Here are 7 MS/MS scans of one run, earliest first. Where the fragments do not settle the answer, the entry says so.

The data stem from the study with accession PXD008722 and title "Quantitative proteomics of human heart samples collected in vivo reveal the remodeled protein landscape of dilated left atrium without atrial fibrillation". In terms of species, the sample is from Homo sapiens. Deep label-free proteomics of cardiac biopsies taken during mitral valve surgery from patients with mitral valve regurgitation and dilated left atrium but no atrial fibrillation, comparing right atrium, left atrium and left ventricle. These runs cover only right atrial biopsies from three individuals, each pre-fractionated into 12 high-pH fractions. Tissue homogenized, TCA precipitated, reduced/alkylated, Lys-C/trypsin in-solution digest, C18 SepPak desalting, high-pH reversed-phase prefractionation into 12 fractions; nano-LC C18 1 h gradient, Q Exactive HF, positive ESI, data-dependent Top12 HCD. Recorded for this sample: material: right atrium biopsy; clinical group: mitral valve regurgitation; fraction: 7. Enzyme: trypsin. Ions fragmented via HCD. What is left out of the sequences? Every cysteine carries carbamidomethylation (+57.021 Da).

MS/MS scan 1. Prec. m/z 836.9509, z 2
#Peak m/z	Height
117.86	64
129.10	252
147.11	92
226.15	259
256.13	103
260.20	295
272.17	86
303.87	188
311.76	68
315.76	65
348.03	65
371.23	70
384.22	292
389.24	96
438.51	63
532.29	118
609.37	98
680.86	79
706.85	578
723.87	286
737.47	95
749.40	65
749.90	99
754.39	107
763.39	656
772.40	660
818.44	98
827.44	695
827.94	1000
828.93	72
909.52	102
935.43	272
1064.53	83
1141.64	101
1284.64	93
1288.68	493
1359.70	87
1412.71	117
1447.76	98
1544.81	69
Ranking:
1. KPSAPKKGDSSAEELK picked at isotope +1 (0.99)
Elemental formula: C71H122N20O26; Organism: Homo sapiens; Neutral mass: 1671.887 Da (M+1 peak)
Fragment ions: y1-H2O = 129.10; y1 = 147.11; b2 = 226.15; internal-PSA = 256.13; y2 = 260.20; y3-H2O = 371.23; b4 = 384.22; y3 = 389.24; b6 = 609.37; b14²⁺ = 706.85; y14²⁺ = 723.87; b7 = 737.47; b15-H2O²⁺ = 754.39; y15²⁺ = 772.40; prec-H2O²⁺ = 827.44; prec-NH3²⁺ = 827.94; b9 = 909.52; y9 = 935.43; y12 = 1288.68; b14 = 1412.71

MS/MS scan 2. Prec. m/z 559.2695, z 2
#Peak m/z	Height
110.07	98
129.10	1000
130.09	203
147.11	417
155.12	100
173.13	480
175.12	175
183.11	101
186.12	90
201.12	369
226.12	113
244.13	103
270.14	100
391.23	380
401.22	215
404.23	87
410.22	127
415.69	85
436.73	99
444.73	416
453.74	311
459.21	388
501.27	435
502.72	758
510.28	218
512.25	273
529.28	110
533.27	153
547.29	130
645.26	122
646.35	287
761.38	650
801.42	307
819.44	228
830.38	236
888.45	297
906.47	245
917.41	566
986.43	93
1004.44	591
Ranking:
1. ISSGKSS[Phospho]PFK (0.70)
2. ISSGKS[Phospho]SPFK (0.30)
The doubt is over which residue is modified.
Organism: Homo sapiens; Neutral mass: 1116.524 Da
Fragment ions (top candidate): y1-H2O = 129.10; y1-NH3 = 130.09; y1 = 147.11; a2 = 173.13; b2-H2O = 183.11; internal-GK = 186.12; b2 = 201.12; b3-H2O = 270.14; y3 = 391.23; y8-H3PO4²⁺ = 410.22; y7²⁺ = 415.69; y9-H3PO4²⁺ = 453.74; y8²⁺ = 459.21; y9²⁺ = 502.72; prec-H3PO4²⁺ = 510.28; y5-H3PO4 = 547.29; y5 = 645.26; y8-H3PO4 = 819.44; y7 = 830.38; y9-H3PO4 = 906.47; y8 = 917.41; y9-H2O = 986.43; y9 = 1004.44

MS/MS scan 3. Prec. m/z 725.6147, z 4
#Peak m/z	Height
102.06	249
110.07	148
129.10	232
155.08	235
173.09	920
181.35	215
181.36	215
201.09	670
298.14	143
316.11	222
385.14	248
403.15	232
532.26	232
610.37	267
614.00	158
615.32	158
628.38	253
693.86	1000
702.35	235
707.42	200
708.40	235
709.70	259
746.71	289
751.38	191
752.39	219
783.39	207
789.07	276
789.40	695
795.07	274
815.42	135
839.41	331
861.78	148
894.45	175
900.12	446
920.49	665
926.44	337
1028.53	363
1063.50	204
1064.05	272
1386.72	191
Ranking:
1. AEDSIQQASEPLKDPLLHSHSSPAGQR picked at isotope +1 (0.99)
Elemental formula: C122H196N38O44; Organism: Homo sapiens; Neutral mass: 2898.430 Da (M+1 peak)
Fragment ions: imm(E) = 102.06; imm(H) = 110.07; a2 = 173.09; b2 = 201.09; b3 = 316.11; b4-H2O = 385.14; b4 = 403.15; y10²⁺ = 532.26; y17³⁺ = 614.00; y6 = 615.32; y13²⁺ = 693.86; y7 = 702.35; y20³⁺ = 709.70; y14²⁺ = 751.38; y21³⁺ = 752.39; y22³⁺ = 795.07; y15²⁺ = 815.42; y8 = 839.41; y24³⁺ = 861.78; y25³⁺ = 900.12; y17²⁺ = 920.49; y9 = 926.44; y19²⁺ = 1028.53; y10 = 1063.50; y20²⁺ = 1064.05; y13 = 1386.72

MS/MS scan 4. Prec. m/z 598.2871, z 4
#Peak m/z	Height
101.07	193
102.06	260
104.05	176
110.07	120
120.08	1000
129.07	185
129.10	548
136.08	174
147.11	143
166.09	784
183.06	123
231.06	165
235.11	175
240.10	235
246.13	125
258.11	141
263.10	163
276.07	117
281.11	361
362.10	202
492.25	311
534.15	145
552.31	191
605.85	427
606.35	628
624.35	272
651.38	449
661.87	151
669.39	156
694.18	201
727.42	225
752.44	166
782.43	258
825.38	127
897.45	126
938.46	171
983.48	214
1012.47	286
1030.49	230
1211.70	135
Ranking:
1. DCEECIQ[Deamidated]LEPTFIKGYTRK picked at isotope +2 (0.85)
Elemental formula: C103H162N26O35S2; Organism: Homo sapiens; Neutral mass: 2389.119 Da (M+2 peak)
Fragment ions: imm(E) = 102.06; imm(F) = 120.08; y1-H2O = 129.10; imm(Y) = 136.08; y1 = 147.11; b2 = 276.07; b4 = 534.15; y10²⁺ = 605.85; y10²⁺ 13C = 606.35; y5 = 624.35; b5 = 694.18; y6 = 752.44; y13-H2O²⁺ = 782.43

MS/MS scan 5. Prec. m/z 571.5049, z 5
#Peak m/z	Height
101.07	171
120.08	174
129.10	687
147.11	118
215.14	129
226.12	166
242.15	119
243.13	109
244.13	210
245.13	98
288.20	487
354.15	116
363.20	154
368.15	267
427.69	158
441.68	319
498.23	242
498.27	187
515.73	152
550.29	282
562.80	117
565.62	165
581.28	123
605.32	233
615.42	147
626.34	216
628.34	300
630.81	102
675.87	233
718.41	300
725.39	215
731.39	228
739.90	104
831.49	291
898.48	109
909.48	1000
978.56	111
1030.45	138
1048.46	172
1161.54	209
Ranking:
1. IENM[Oxidation]EDKATLVLQVVDKPSPPQDLR picked at isotope +2 (0.90)
Elemental formula: C123H207N33O42S; Organism: Homo sapiens; Neutral mass: 2852.488 Da (M+2 peak)
Fragment ions: imm(Q) = 101.07; a2 = 215.14; internal-PQ = 226.12; internal-LQ = 242.15; b2 = 243.13; internal-DK = 244.13; y2 = 288.20; y6²⁺ = 363.20; b9-H2O²⁺ = 515.73; b10²⁺ = 581.28; y11²⁺ = 626.34; y5 = 628.34; b11²⁺ = 630.81; y12²⁺ = 675.87; y6 = 725.39; y13-NH3²⁺ = 731.39; y13²⁺ = 739.90; y8 = 909.48; b9-H2O = 1030.45; b9 = 1048.46; b10 = 1161.54

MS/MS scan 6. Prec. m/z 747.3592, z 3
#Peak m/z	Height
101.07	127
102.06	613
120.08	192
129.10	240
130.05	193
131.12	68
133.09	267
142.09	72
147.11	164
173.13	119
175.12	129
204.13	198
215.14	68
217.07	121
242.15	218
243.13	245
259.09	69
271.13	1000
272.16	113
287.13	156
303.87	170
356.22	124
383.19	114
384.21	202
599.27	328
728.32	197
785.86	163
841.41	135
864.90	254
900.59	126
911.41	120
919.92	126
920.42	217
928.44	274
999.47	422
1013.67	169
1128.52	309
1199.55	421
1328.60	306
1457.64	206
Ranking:
1. [Formyl]-LELQSALEEAEASLEHEEGK (0.85)
Elemental formula: C94H150N24O39; Organism: Homo sapiens; Neutral mass: 2239.056 Da
Fragment ions: imm(Q) = 101.07; imm(E) = 102.06; y1-H2O = 129.10; b1 = 142.09; y1 = 147.11; y2 = 204.13; internal-LQ = 242.15; a2 = 243.13; internal-EE = 259.09; b2 = 271.13; internal-SAL = 272.16; internal-QSA = 287.13; a3 = 356.22; b3 = 384.21; y5 = 599.27; y6 = 728.32; y14²⁺ = 785.86; y7 = 841.41; y16²⁺ = 864.90; y8-NH3 = 911.41; y17-H2O²⁺ = 919.92; y17-NH3²⁺ = 920.42; y8 = 928.44; y9 = 999.47; y10 = 1128.52; y11 = 1199.55; y12 = 1328.60; y13 = 1457.64

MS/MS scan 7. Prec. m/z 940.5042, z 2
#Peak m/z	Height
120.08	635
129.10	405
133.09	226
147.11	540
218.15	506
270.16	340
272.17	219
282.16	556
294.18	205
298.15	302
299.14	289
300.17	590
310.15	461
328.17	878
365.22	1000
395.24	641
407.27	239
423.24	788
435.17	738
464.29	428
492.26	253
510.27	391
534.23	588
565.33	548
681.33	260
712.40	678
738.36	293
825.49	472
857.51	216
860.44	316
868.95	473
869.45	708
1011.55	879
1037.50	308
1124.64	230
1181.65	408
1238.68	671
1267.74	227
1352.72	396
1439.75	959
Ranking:
1. [Formyl]-LWISNGGLADIFTVFAK (0.55)
Neutral mass: 1878.994 Da
Fragment ions: imm(F) = 120.08; y1-H2O = 129.10; y1 = 147.11; y2 = 218.15; a2 = 300.17; b2-H2O = 310.15; b2 = 328.17; y3 = 365.22; b3-H2O = 423.24; y4 = 464.29; b4-H2O = 510.27; y5 = 565.33; b6-H2O = 681.33; y6 = 712.40; b7-H2O = 738.36; y7 = 825.49; b8 = 869.45; y9 = 1011.55; b10-H2O = 1037.50; y10 = 1124.64; y11 = 1181.65; y12 = 1238.68; y13 = 1352.72; y14 = 1439.75